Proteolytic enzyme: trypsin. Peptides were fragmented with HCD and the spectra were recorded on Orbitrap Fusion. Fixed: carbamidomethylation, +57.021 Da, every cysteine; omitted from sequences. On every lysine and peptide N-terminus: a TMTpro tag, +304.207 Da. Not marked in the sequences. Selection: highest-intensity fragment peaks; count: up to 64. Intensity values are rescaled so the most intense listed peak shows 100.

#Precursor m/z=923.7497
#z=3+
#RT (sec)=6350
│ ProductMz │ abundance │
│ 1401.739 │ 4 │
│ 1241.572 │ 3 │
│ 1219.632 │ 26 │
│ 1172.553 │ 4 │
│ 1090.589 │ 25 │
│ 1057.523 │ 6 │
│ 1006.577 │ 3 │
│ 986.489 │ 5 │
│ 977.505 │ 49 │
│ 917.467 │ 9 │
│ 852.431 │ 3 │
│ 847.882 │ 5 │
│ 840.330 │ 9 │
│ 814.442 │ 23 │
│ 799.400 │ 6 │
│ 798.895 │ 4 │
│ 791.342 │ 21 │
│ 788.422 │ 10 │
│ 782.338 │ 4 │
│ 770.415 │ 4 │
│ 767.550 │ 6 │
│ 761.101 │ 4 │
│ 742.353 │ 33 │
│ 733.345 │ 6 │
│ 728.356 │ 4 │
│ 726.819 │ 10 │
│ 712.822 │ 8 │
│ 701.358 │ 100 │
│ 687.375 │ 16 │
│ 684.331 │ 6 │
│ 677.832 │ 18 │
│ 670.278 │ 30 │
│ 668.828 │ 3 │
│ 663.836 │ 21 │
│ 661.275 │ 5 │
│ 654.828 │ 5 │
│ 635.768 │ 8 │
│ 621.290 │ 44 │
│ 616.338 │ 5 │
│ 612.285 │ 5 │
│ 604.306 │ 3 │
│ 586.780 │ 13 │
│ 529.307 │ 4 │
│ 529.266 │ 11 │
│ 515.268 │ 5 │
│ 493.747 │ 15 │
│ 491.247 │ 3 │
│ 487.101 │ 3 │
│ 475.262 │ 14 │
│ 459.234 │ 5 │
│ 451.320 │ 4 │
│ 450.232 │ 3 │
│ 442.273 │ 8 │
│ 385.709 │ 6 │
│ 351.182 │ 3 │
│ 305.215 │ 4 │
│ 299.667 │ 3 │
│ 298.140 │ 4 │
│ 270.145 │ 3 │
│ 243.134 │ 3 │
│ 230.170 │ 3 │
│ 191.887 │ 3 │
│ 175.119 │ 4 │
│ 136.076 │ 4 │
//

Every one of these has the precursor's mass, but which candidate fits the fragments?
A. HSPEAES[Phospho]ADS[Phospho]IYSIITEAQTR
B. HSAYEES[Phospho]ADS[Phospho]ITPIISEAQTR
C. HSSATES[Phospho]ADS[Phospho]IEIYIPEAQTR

Candidate C: HSSATES[Phospho]ADS[Phospho]IEIYIPEAQTR. Matched b and y ions stand at 5 for A, 5 for B and 18 for C.

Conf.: very strong
What each peak is:
- 136.076: immonium Y
- 175.119: y1+
- 243.134: int. IE
- 298.140: int. PEA
- 299.667: b3-H2O++
- 305.215: tag ion
- 351.182: y6++
- 385.709: b5-H2O++
- 442.273: b1+
- 450.232: b6-H2O++
- 459.234: b6++
- 475.262: y4+
- 493.747: b7-H3PO4++
- 529.266: b8-H3PO4++
- 529.307: b2+
- 586.780: b9-H3PO4++
- 604.306: y5+
- 616.338: b3+
- 635.768: b9++
- 670.278: b10-H3PO4++
- 684.331: y6-NH3+
- 687.375: b4+
- 701.358: y6+
- 726.819: b11-H3PO4++
- 770.415: b5-H2O+
- 788.422: b5+
- 791.342: b12-H3PO4++
- 814.442: y7+
- 840.330: b12++
- 847.882: b13-H3PO4++
- 917.467: b6+
- 977.505: y8+
- 986.489: b7-H3PO4+
- 1057.523: b8-H3PO4+
- 1090.589: y9+
- 1172.553: b9-H3PO4+
- 1219.632: y10+
- 1401.739: y12-H3PO4+